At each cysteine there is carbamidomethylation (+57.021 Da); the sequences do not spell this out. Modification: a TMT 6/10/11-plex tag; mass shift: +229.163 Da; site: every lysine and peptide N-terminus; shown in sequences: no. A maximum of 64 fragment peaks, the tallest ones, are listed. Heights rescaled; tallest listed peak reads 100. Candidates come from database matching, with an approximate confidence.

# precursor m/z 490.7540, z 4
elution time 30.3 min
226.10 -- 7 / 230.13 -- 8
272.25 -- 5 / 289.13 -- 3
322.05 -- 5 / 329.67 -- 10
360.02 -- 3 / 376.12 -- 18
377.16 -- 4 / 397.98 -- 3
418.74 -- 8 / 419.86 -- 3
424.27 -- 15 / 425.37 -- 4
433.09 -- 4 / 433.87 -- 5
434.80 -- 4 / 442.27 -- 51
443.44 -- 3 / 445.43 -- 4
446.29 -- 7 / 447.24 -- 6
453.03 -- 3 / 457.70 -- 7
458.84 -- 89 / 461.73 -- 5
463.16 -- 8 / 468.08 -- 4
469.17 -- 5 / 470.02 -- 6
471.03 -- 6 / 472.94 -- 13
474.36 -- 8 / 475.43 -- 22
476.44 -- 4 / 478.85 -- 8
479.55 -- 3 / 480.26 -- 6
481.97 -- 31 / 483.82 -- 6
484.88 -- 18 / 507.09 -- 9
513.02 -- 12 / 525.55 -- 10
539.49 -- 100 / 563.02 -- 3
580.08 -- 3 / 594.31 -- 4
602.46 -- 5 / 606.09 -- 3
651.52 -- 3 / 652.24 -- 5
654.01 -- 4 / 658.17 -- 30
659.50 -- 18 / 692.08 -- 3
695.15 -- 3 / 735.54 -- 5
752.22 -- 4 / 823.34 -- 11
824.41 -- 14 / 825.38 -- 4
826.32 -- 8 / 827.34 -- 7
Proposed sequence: GHPPAFLQPQN(+0.98)GSSHR
P(correct): 0.90
Calculated monoisotopic mass: 1958.9914 Da
Order not fixed by the main ion series: G1-H2, P3-L7, P9-Q10, N11-R16
Matched peaks:
539.49  b8++
442.27  y8++
658.17  y6
475.43  b7++
424.27  b2
513.02  y14+++
329.67  y6++
425.37  b2 iso1

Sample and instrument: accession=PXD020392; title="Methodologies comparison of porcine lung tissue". Source organism: Sus scrofa domesticus. Experimental condition: material: lung tissue; tmt mix: control and hydrogen sulfide inhalation lung samples; fraction: fraction 4. The peptides come from proteins digested with trypsin. Fragmentation by CID; spectra measured on Orbitrap Fusion Lumos. MS2 resolution: low (0.5 m/z tolerance).